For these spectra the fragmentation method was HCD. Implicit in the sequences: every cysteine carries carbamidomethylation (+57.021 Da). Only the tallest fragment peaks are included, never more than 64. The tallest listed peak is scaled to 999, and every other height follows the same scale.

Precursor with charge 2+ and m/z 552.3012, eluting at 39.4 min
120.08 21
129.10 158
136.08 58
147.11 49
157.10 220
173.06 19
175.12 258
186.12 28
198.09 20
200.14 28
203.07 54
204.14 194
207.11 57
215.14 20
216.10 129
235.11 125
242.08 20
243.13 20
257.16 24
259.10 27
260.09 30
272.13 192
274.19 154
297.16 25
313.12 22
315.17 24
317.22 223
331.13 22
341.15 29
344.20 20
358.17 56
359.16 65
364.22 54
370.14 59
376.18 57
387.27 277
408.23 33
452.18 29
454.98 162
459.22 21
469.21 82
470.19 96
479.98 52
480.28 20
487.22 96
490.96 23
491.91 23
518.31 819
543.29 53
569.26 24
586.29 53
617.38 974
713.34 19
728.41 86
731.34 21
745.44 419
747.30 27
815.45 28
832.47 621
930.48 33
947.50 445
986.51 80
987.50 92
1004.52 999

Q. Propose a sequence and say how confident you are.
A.
1. VGDSQVMLVR (prob. 99%)

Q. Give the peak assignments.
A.
129.10,a_2
157.10,b_2
173.06,int(GD)
175.12,y_1
198.09,int(SQ-H2O)
203.07,int(DS)
216.10,int(SQ)
242.08,int(GDS-H2O)
257.16,y_2-NH3
260.09,int(GDS)
272.13,b_3
274.19,y_2
297.16,int(SQV-H2O)
313.12,int(DSQ-H2O)
315.17,int(SQV)
331.13,int(DSQ)
341.15,b_4-H2O
344.20,int(VML)
359.16,b_4
387.27,y_3
408.23,y_7-NH3(2+)
459.22,a_5
469.21,b_5-H2O
470.19,b_5-NH3
487.22,b_5
518.31,y_4
543.29,precursor-H2O(2+)
569.26,b_6-NH3
586.29,b_6
617.38,y_5
728.41,y_6-NH3
745.44,y_6
815.45,y_7-NH3
832.47,y_7
930.48,y_8-NH3
947.50,y_8
986.51,y_9-H2O
987.50,y_9-NH3
1004.52,y_9

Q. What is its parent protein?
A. Protein phosphatase 1E (PPM1E, Q8WY54), residues 347 to 356.

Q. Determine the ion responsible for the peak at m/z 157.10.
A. The peak at m/z 157.10 comes from b_2, that is, the first 2 residues (VG), charge 1+.

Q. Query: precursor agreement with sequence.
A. m/z calculated: 552.2975. Resulting error: +6.7 ppm.

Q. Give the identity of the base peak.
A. m/z: 1004.52 | Ion: y_9 | Description: the last 9 residues (GDSQVMLVR), charge 1+